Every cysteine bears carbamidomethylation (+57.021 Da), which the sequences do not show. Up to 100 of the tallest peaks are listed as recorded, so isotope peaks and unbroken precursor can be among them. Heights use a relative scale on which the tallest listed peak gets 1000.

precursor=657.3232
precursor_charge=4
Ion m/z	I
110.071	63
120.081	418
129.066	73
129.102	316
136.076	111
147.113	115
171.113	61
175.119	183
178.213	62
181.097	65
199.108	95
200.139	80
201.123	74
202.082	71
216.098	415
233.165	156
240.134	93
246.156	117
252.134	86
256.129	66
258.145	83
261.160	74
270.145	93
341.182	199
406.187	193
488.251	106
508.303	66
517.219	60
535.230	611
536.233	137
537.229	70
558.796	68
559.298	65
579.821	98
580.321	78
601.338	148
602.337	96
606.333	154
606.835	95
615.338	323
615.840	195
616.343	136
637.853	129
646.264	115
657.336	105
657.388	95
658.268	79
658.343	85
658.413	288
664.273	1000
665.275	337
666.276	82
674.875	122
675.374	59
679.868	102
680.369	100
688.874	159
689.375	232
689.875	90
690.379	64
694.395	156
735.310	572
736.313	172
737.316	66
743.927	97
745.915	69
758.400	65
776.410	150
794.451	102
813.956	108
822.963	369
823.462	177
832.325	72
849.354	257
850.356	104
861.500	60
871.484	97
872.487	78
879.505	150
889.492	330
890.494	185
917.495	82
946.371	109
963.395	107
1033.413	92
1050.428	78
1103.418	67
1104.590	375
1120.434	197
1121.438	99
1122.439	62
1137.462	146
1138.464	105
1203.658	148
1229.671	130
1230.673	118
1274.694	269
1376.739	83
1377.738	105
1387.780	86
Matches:
#1 IFKHYSIPTAAFISSNNAEECAR	99%
Calculated mass: 2625.2646 Da
Mass error: -0.3 ppm
Bond coverage: 17 of 22
Measured neutral mass: 2625.264 Da
Order not shown by the fragments: I1-F2, K3-Y5, P8-A10
Fragment ions: 110.071 [imm(H)], 120.081 [imm(F)], 136.076 [imm(Y)], 171.113 [PT-CO internal], 175.119 [y1], 181.097 [PT-H2O internal], 199.108 [PT internal], 201.123 [SI internal], 202.082 [SN internal], 233.165 [a2], 246.156 [y2], 252.134 [PTA-H2O internal], 261.160 [b2], 270.145 [PTA internal], 341.182 [PTAA internal], 406.187 [y3], 488.251 [PTAAF internal], 508.303 [b4-H2O], 517.219 [y4-H2O], 535.230 [y4], 536.233 [y4 isotope], 537.229 [y4 2nd isotope], 579.821 [b10^2+], 580.321 [b10^2+ isotope], 601.338 [PTAAFI internal], 602.337 [PTAAFI internal isotope], 606.333 [b11-H2O^2+], 606.835 [b11-H2O^2+ isotope], 615.338 [b11^2+], 615.840 [b11^2+ isotope], 616.343 [b11^2+ 2nd isotope], 646.264 [y5-H2O], 664.273 [y5], 665.275 [y5 isotope], 666.276 [y5 2nd isotope], 679.868 [b12-H2O^2+], 680.369 [b12-H2O^2+ isotope], 688.874 [b12^2+], 689.375 [b5], 690.379 [b5 isotope], 735.310 [y6], 736.313 [y6 isotope], 737.316 [y6 2nd isotope], 758.400 [b6-H2O], 776.410 [b6], 832.325 [y7-NH3], 849.354 [y7], 850.356 [y7 isotope], 861.500 [a7], 871.484 [b7-H2O], 872.487 [b7-H2O isotope], 889.492 [b7], 890.494 [b7 isotope], 946.371 [y8-NH3], 963.395 [y8], 1050.428 [y9], 1120.434 [y10-NH3], 1121.438 [y10-NH3 isotope], 1122.439 [y10-NH3 2nd isotope], 1137.462 [y10], 1138.464 [y10 isotope], 1229.671 [b11], 1230.673 [b11 isotope], 1376.739 [b12], 1377.738 [b12 isotope]

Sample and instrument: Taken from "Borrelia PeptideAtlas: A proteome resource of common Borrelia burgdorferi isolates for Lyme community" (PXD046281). The specimen is from Borreliella burgdorferi. Sample conditions: run type: fraction series; strain: B31-5A4; extract: total proteome, high pH reversed-phase fractionation; fraction: fraction 11.